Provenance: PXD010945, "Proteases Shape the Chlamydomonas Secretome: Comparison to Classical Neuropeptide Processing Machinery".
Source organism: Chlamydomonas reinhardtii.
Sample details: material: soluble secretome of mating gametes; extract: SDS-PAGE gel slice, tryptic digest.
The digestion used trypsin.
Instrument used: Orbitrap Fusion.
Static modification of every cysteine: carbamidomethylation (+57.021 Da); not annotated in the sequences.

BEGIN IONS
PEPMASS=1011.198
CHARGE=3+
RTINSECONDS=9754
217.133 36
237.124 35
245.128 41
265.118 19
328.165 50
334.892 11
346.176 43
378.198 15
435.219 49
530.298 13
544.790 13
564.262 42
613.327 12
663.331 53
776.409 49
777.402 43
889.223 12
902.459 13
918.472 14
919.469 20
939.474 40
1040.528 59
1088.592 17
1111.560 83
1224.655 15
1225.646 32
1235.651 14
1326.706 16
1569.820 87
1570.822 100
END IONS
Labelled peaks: 564.262 (y6), 663.331 (y7), 776.409 (y8), 939.474 (y9), 1040.528 (y10), 1111.560 (y11), 1224.655 (y12), 1569.820 (y15), 265.118 (b2), 378.198 (b3), 435.219 (b4), 918.472 (b9), 1088.592 (b11), 1235.651 (b12), 237.124 (a2), 217.133 (internal-PF-28), 245.128 (internal-PF), 328.165 (internal-PFT-18), 346.176 (internal-PFT), 530.298 (internal-PFTLA), 1570.822 (y15 M+1)
Call: TYIGNQAAVLGFVGAPFTLATYIVEGGSSK [0.90]
Modifications: none
Formula: C140H215N33O42
Share of listed intensity explained: 84%
Cleavages seen: 14 of 29
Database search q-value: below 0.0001
From protein: Uroporphyrinogen decarboxylase (CHLRE_11g467700v5, A8JC21)
Position in protein: 172-201
Species: Chlamydomonas reinhardtii
Order not shown by the fragments: T1-Y2, N5-V9, L10-G11, V13-A15, P16-T18, E25-K30